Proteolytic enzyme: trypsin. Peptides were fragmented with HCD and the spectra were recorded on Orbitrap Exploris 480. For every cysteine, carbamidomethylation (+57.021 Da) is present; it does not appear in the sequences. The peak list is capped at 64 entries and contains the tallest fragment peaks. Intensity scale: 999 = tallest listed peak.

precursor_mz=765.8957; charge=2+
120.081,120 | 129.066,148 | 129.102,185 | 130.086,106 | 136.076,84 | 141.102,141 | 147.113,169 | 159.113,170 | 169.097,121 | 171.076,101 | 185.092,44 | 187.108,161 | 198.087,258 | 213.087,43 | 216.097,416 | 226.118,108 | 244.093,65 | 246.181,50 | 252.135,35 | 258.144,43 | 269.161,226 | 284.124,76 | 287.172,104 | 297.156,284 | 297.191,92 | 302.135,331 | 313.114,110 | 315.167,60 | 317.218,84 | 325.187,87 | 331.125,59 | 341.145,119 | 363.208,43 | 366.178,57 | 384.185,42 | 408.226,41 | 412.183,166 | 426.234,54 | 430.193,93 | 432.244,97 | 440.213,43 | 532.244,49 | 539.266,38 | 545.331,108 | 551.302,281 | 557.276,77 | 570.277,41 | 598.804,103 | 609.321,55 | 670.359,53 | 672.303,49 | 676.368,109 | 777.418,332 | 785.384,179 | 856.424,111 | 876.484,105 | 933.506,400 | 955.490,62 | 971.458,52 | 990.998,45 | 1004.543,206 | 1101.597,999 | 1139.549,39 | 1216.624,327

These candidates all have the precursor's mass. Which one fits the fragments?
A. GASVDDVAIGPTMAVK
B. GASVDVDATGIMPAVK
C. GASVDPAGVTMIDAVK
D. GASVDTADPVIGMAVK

Choice C, GASVDPAGVTMIDAVK. The matched b and y ions number 10 for A, 10 for B, 17 for C and 10 for D.

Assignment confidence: 99%
Fragment assignments: b2+ 129.07, y1-H2O+ 129.10, y1-NH3+ 130.09, PA-CO internal 141.10, y1+ 147.11, SV-CO internal 159.11, PA internal 169.10, DP-CO internal 185.09, SV internal 187.11, b3-H2O+ 198.09, DP internal 213.09, b3+ 216.10, PAG internal 226.12, y2+ 246.18, ASV internal 258.14, DPA internal 284.12, a4+ 287.17, b4-H2O+ 297.16, SVD internal 302.14, b4+ 315.17, y3+ 317.22, PAGV internal 325.19, DPAG internal 341.15, b5-H2O+ 412.18, PAGVT internal 426.23, b5+ 430.19, y4+ 432.24, y5+ 545.33, y11++ 551.30, PAGVTM internal 557.28, y6+ 676.37, y7+ 777.42, y8+ 876.48, y9+ 933.51, y10+ 1004.54, y11+ 1101.60, y12+ 1216.62